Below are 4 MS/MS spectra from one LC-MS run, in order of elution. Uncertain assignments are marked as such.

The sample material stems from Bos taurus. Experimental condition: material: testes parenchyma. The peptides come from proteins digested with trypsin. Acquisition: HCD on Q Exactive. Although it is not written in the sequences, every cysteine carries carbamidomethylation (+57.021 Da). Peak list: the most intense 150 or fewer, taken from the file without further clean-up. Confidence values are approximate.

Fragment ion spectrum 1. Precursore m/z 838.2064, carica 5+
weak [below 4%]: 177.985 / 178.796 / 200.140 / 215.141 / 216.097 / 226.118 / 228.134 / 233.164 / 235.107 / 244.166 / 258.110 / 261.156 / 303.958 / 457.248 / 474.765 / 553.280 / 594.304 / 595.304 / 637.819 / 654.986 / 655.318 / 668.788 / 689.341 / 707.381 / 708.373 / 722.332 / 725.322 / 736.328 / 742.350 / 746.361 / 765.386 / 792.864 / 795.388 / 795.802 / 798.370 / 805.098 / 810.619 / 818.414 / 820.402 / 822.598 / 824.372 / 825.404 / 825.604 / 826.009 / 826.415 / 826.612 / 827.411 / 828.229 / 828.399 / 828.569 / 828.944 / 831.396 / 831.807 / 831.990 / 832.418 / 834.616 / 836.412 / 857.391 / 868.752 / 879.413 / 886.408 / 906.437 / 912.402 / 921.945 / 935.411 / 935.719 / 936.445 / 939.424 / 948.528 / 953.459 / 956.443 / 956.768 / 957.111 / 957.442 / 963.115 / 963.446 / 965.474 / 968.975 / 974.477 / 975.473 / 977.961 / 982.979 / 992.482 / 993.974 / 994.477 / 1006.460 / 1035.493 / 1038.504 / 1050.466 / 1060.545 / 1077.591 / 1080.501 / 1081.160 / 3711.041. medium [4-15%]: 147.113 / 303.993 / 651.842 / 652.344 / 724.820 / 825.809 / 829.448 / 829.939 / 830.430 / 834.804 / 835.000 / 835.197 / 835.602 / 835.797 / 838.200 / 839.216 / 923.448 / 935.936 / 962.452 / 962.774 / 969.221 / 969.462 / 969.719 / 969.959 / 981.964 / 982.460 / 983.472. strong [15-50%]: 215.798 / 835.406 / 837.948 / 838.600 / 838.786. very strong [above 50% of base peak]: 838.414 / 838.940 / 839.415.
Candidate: NTVHDQEHIMEHLEGVINKPEAEM[+15.9949]SPQELQLHYFK
Certainty: 90%
Could also be: -
Theoretical neutral mass: 4185.9888 Da; Precursor neutral mass: 4185.996 Da
Ion assignments:
y1	147.11
b2	216.10
y3	457.25
y7++	474.77
y4	594.30
y4 M+1	595.30
y10++	651.84
y10++ M+1	652.34
y16+++	654.99
y16+++ M+1	655.32
y5	707.38
b12++	736.33
b19+++	742.35
b13++	792.86
y6-NH3	818.41
y21+++	825.40
prec-H2O^5	834.62
prec-NH3^5	834.80
prec-NH3^5 M+1	835.00
prec-NH3^5 M+2	835.20
prec^5	838.20
b14++	857.39
y7	948.53
b25+++	962.45
y16++	981.96
y16++ M+1	982.46
y26+++	1038.50
y8-NH3	1060.55
y8	1077.59
b28+++	1080.50

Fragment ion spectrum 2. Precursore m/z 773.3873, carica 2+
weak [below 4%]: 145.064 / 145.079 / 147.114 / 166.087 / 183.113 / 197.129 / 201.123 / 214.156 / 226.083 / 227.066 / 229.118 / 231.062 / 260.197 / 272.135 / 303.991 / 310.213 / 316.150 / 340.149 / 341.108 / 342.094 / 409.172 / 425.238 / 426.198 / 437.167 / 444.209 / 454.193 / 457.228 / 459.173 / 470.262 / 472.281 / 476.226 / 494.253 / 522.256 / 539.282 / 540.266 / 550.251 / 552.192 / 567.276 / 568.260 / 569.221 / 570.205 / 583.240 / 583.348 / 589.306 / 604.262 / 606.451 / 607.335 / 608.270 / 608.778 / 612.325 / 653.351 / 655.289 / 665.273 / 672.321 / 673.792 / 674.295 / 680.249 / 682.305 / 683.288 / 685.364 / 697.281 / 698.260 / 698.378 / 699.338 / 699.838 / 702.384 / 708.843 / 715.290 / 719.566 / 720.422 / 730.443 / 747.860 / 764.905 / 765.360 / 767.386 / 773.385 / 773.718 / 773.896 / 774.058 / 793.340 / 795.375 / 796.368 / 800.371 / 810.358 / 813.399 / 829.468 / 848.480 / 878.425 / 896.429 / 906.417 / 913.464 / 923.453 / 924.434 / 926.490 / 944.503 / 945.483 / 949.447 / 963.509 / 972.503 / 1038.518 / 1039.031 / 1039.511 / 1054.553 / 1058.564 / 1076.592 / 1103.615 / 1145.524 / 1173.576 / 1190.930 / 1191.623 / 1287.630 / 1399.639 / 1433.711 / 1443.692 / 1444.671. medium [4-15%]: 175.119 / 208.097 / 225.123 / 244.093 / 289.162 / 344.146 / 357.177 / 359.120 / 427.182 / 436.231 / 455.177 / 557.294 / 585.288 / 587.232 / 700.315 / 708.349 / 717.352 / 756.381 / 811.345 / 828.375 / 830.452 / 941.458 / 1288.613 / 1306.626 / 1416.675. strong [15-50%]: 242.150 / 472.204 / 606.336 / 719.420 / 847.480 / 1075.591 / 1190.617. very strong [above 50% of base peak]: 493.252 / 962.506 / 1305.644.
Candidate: LQEVDLEVQSEEK
Certainty: 55%
Could also be: anything else (prob. 45%)
Precursor neutral mass: 1544.760 Da
Ion assignments:
y1	147.11
a2	214.16
b2-NH3	225.12
b2	242.15
b4	470.26
a5	557.29
b5-H2O	567.28
b5-NH3	568.26
b5	585.29
b6	698.38
prec++	773.39
b8	926.49
b9	1054.55
b12	1399.64
Likely interfering peptide: IQDDIDQIIGFNR (2+), giving y1 175.12, y2 289.16, b3 357.18, y3 436.23, b4 472.20, y4 493.25, y5 606.34, b6 700.32, y6 719.42, b7 828.38, y7 847.48, b8 941.46, y8 962.51, y9 1075.59, y10 1190.62, y11 1305.64, y12 1433.71

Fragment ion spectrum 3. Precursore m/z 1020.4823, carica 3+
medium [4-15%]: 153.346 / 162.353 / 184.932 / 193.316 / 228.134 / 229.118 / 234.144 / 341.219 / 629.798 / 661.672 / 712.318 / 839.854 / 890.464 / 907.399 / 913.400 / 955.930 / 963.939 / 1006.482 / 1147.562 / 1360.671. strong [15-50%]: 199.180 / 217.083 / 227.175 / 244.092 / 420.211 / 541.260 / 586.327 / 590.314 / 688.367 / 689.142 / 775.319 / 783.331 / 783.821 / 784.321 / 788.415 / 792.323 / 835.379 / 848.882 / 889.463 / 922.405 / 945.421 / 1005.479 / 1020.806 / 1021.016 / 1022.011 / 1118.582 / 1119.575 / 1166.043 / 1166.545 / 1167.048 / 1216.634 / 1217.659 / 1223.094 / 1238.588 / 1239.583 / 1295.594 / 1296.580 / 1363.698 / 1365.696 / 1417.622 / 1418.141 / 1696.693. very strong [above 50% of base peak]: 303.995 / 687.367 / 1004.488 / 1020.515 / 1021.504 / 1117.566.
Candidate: ESLNGDSENLSHDNALFVIDTTPGLSADK
Certainty: 90%
Could also be: -
Theoretical neutral mass: 3058.4367 Da; Precursor neutral mass: 3058.425 Da
Ion assignments:
b2	217.08
internal-LN	228.13
internal-ID	229.12
internal-EN	244.09
y4	420.21
internal-PGLSAD	541.26
y6	590.31
y7	687.37
y7 M+1	688.37
b15-H2O++	783.33
b15-NH3++	783.82
b15-NH3++ M+1	784.32
y8	788.42
b15++	792.32
b16-H2O++	839.85
b16++	848.88
y9	889.46
y9 M+1	890.46
b17-H2O++	913.40
b17++	922.41
y10	1004.49
y11	1117.57
y12	1216.63
y13	1363.70

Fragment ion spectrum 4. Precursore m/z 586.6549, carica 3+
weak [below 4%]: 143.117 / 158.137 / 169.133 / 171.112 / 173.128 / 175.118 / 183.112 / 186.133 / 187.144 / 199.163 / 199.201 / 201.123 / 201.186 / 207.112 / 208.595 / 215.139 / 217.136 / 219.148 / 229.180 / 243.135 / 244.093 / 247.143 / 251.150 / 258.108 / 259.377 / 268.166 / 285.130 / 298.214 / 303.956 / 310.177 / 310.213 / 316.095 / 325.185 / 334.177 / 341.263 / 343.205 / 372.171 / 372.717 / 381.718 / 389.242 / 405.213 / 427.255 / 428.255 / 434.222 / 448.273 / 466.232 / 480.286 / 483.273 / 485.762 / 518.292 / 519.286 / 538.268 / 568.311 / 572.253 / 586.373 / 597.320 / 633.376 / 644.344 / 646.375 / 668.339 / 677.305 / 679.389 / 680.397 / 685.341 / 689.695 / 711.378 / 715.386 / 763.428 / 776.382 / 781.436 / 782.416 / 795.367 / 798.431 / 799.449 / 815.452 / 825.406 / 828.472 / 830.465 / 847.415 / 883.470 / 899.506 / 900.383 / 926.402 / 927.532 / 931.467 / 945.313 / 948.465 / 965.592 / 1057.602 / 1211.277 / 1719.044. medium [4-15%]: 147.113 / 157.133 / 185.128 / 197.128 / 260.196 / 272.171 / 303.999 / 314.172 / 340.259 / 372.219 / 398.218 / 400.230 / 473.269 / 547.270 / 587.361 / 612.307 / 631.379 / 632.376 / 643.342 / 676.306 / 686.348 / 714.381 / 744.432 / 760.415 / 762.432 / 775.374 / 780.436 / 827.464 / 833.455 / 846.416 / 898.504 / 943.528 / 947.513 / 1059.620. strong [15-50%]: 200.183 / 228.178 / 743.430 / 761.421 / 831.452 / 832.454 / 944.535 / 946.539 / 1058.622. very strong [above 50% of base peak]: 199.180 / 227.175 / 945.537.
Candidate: LLTLEQLTAVEM[+15.9949]GAPR
Certainty: 99%
Could also be: -
Theoretical neutral mass: 1756.9393 Da; Precursor neutral mass: 1756.943 Da
Ion assignments:
y1	175.12
a2	199.18
a2 M+1	200.18
a2 M+2	201.19
b2	227.18
b2 M+1	228.18
b2 M+2	229.18
y2	272.17
b3-H2O	310.21
y3	343.21
y4	400.23
y6-CH4SO	612.31
y6	676.31
y6 M+1	677.31
b6-H2O	680.40
y7-CH4SO	711.38
y7	775.37
y7 M+1	776.38
y8-CH4SO	782.42
y8	846.42
y8 M+1	847.42
Likely interfering peptide: IHFPLATYAPVISAEK (3+), giving y1 147.11, b2 251.15, b3 398.22, y4 434.22, y6 646.38, b6 679.39, y7 743.43, b7 780.44